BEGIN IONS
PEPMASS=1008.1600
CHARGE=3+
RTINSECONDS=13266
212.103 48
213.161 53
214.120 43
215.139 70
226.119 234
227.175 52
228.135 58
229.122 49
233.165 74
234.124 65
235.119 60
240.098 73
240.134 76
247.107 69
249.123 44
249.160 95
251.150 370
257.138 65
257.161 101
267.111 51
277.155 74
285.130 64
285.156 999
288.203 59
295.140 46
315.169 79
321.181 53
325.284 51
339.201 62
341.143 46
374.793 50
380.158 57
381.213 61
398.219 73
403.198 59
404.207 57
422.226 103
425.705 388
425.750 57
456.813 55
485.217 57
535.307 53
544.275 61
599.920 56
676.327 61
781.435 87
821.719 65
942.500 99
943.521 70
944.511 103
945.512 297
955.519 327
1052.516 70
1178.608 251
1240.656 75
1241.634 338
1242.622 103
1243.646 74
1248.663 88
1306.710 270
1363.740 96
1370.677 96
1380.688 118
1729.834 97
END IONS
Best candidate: NGILYLEDPVNHEWYPHYFVLTSSK as its M+1 isotope (likely); or NGILYLEDPVN(deam)HEWYPHYFVLTSSK (unlikely)
Protein: 1-phosphatidylinositol 4,5-bisphosphate phosphodiesterase gamma-1 (PLCG1, P19174)
Protein positions: 492-516
Species: Homo sapiens
Observed mass: 3021.458 Da (M+1 peak)
Annotated peaks, assuming the first:
| m/z | ion |
|---|---|
| 257.16 | a3 |
| 285.16 | b3 |
| 321.18 | y3 |
| 381.21 | b4-NH3 |
| 404.21 | y4-H2O |
| 422.23 | y4 |
| 535.31 | y5 |
| 544.28 | b5-NH3 |
| 781.44 | y7 |
| 944.51 | y8 |
| 945.51 | y8 isotope |
| 1052.52 | y17++ |
| 1178.61 | y10 |

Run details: Organism: Homo sapiens. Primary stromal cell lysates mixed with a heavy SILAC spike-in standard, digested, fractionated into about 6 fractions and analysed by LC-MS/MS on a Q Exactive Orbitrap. Experimental condition: material: eutopic endometrial stromal cells; method: SILAC spike-in standard, Q Exactive LC-MS/MS. The peptides result from digestion with trypsin. Peptides were fragmented with HCD.